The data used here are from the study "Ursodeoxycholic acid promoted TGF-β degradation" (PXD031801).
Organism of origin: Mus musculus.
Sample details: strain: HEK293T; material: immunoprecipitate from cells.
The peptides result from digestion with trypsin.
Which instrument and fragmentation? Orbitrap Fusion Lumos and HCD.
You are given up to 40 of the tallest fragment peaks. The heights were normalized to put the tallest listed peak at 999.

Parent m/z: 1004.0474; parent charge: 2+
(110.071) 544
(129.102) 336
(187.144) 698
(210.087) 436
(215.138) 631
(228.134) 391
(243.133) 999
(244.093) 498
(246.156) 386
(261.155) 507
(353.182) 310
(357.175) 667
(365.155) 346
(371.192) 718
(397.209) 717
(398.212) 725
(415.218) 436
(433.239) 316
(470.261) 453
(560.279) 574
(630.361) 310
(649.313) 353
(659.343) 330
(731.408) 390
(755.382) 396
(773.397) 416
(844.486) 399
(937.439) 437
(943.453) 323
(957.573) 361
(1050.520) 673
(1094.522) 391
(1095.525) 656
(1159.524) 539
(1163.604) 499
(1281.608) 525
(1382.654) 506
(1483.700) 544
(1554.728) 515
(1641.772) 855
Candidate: (fo)-TIQVENSHLILTGAGALNK, 80%; or T(fo)IQVENSHLILTGAGALNK, 5%
The peaks do not settle the modification site.
From protein: Acetyl-CoA carboxylase 1 (Acaca, Q5SWU9)
Matched peaks, assuming the first:
immonium H 110.071
y1-18 129.102
a2 215.138
b2 243.133
y2 261.155
b3-18 353.182
int. QVE 357.175
b3 371.192
b4 470.261
y7 630.361
y8 731.408
b15-17^2 773.397
y9 844.486
b8 937.439
y10 957.573
b9 1050.520
b10 1163.604